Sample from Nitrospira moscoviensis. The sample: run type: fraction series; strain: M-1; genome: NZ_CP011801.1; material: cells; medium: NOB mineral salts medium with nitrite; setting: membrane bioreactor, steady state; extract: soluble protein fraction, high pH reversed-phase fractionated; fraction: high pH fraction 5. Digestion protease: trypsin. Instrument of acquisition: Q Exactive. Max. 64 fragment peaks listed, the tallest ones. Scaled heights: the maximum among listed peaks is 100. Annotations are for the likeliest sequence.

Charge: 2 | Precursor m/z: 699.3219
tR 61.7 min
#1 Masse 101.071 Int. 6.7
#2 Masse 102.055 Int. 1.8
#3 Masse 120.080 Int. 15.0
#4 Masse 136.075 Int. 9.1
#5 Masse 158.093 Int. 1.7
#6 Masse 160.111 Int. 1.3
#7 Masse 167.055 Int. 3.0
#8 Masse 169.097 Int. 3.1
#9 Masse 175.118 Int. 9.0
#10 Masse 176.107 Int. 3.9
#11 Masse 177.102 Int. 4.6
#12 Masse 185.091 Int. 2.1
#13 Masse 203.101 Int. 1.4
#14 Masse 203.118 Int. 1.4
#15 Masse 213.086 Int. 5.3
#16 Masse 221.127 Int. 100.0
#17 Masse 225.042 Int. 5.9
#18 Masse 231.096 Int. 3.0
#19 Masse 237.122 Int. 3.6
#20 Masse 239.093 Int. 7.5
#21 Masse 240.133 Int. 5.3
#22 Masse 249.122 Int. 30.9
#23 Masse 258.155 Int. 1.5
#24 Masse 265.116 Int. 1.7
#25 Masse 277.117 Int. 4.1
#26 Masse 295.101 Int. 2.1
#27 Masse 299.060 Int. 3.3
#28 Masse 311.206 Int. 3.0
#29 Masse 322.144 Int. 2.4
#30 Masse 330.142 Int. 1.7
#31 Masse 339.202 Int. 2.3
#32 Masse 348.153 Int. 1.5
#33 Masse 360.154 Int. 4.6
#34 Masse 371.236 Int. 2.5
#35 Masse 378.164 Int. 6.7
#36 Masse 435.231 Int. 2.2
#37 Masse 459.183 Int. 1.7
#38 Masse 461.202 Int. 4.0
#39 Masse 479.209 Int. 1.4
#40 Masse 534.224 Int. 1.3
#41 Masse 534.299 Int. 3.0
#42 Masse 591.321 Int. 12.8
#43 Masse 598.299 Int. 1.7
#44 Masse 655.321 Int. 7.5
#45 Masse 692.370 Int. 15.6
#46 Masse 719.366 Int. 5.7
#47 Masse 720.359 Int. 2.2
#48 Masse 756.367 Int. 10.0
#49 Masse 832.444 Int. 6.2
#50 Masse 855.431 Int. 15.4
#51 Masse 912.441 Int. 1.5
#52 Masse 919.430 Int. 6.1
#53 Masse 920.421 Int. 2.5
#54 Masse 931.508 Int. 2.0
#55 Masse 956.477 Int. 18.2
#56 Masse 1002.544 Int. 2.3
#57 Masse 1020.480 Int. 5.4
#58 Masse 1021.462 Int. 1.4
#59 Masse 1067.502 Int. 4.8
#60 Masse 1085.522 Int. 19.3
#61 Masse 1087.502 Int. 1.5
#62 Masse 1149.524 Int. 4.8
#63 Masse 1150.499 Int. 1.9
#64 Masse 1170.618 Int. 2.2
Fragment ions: 175.118 y1 | 598.299 y4 | 655.321 y5 | 756.367 y6 | 919.430 y7 | 1020.480 y8 | 1149.524 y9 | 249.122 b2 | 378.164 b3 | 479.209 b4 | 158.093 y1-17 | 258.155 y2-64 | 371.236 y3-64 | 534.299 y4-64 | 591.321 y5-64 | 692.370 y6-64 | 855.431 y7-64 | 956.477 y8-64 | 1085.522 y9-64 | 360.154 b3-18 | 461.202 b4-18 | 221.127 a2 | 203.101 int(ET-28) | 213.086 int(ET-18) | 231.096 int(ET) | 237.122 int(TY-28) | 265.116 int(TY) | 277.117 int(FE) | 102.055 immonium E | 120.080 immonium F | 136.075 immonium Y
Proposed peptide: TFETYTGYLM(ox)R
Confidence: near certain, 99%
Other possibilities: none
PTMs: oxidation on M10; Formula: C63H92N14O20S; Theoretical neutral mass: 1396.6333 Da; Error: -2.9 ppm; Share of listed intensity explained: 77%; Bond coverage: 7 of 10; Protein: Lipoprotein (NITMOv2_3178, A0A0K2GG27); Species: Nitrospira moscoviensis; Measured neutral mass: 1396.629 Da